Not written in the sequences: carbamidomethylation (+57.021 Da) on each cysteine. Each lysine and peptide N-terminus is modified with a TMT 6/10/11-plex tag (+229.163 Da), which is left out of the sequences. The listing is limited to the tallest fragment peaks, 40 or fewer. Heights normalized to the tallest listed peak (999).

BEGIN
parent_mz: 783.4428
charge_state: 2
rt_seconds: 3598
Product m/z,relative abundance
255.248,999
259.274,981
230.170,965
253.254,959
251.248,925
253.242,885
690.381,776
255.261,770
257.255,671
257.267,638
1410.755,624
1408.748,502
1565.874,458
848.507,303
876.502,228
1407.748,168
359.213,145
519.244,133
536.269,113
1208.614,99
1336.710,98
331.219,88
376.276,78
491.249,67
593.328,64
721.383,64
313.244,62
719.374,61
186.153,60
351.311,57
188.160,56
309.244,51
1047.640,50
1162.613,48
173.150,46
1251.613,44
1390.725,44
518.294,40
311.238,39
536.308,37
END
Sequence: ECKPGCK
Certainty: 0.99
Mods: only the fixed ones
Calculated monoisotopic mass: 1564.8674 Da
Error: +2.3 ppm
Matched intensity: 27%
Protein match: Vitellogenin (MGAL_10B083961, A0A8B6F3S5)
Location: 2486-2492
Taxon: Mytilus galloprovincialis
Peak assignments: 376.276 y1, 536.308 y2, 593.328 y3, 690.381 y4, 1047.640 y5, 359.213 b1, 519.244 b2, 876.502 b3, 518.294 y2-H2O, 331.219 a1, 491.249 a2, 848.507 a3, 1565.874 precursor, 230.170 intact tag

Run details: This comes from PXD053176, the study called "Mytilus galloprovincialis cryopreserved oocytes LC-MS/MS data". Sample from Mytilus galloprovincialis. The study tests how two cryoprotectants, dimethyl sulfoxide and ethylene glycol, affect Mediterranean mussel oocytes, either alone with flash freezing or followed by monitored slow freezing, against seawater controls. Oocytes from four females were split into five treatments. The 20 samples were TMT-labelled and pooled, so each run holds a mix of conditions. Sample details: material: oocytes; multiplexed conditions: seawater control, DMSO 1.5 M, ethylene glycol 1.5 M, each cryoprotectant with flash freezing or monitored slow freezing; fraction: 5. The protein sample was treated with trypsin for digestion. Instrument: LTQ Orbitrap Elite.